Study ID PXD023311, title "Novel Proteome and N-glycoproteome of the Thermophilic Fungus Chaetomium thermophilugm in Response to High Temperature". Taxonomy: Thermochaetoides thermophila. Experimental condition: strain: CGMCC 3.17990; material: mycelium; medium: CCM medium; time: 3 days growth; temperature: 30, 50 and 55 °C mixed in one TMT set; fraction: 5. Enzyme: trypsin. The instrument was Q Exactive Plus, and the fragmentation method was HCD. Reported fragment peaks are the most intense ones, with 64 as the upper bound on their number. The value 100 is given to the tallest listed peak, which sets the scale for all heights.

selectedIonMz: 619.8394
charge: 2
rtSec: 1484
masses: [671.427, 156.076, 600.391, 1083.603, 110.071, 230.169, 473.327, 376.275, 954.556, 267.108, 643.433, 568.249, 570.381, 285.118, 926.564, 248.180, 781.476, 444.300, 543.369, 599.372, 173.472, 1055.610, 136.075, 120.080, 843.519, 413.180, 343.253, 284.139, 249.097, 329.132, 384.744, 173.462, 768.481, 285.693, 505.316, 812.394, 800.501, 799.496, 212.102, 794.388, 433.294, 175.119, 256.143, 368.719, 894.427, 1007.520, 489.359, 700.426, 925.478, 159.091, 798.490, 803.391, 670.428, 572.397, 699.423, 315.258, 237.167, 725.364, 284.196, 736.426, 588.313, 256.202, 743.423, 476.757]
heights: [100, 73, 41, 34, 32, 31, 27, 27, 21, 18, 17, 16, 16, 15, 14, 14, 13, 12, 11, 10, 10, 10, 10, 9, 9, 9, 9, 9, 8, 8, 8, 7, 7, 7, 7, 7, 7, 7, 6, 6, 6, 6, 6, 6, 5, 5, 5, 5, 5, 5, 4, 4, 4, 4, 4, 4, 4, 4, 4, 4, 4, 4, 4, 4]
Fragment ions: 156.076 (y1 +H) | 285.118 (y2 +E) | 568.249 (y4 +PW) | 343.253 (b1 +[+229.1629]-L) | 444.300 (b2 +T) | 543.369 (b3 +V) | 600.391 (b4 +G) | 671.427 (b5 +A) | 768.481 (b6 +P) | 954.556 (b7 +W) | 1083.603 (b8 +E) | 267.108 (y2-H2O) | 315.258 (a1) | 572.397 (a4) | 643.433 (a5) | 926.564 (a7) | 1055.610 (a8) | 256.143 (internal PW-CO) | 284.139 (internal PW) | 413.180 (internal PWE) | 110.071 (immonium H) | 159.091 (immonium W) | 230.169 (whole tag)
Peptide: [+229.1629]-LTVGAPWEH - almost certain
Modifications: a TMT 6/10/11-plex tag on the N-terminus
Theoretical neutral mass: 1237.6658 Da
Mass error: -1.3 ppm
Backbone bonds with an ion: 8 of 8
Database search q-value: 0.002
From protein: L-glutamate gamma-semialdehyde dehydrogenase (CTHT_0060010, G0SEX2)
Measured neutral mass: 1237.664 Da
Stretches of unproven order: none